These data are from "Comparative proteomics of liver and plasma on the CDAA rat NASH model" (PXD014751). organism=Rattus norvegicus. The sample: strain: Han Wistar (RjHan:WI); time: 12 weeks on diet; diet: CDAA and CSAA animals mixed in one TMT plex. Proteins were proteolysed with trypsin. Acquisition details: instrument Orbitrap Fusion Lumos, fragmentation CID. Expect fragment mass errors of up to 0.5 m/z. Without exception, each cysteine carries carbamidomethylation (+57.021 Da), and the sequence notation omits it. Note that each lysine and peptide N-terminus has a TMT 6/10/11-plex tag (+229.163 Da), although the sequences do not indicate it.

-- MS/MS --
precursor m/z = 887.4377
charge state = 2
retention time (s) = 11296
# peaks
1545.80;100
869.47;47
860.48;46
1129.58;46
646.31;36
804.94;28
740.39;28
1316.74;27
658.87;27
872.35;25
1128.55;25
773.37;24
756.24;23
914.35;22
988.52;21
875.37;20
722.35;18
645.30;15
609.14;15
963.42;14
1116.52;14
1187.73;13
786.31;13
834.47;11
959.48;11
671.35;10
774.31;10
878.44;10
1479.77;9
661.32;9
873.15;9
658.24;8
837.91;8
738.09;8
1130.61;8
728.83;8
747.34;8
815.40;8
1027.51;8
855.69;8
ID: ESTVTLQQAEYEF (secure)
Monoisotopic mass: 1772.8672 Da
Share of listed intensity explained: 33%
From protein: Oligoribonuclease, mitochondrial (Rexo2, Q5U1X1)
Location: 112-124
Order taken from the database: E1-V4, E12-F13
Matched peaks: b4 = 646.31 | y5 = 658.24 | b5 = 747.34 | y6 = 786.31 | b6 = 860.48 | precursor-H2O²⁺ = 878.44 | y7 = 914.35 | b7 = 988.52 | y8 = 1027.51 | b8 = 1116.52 | y9 = 1128.55 | b9 = 1187.73 | b10 = 1316.74 | b11 = 1479.77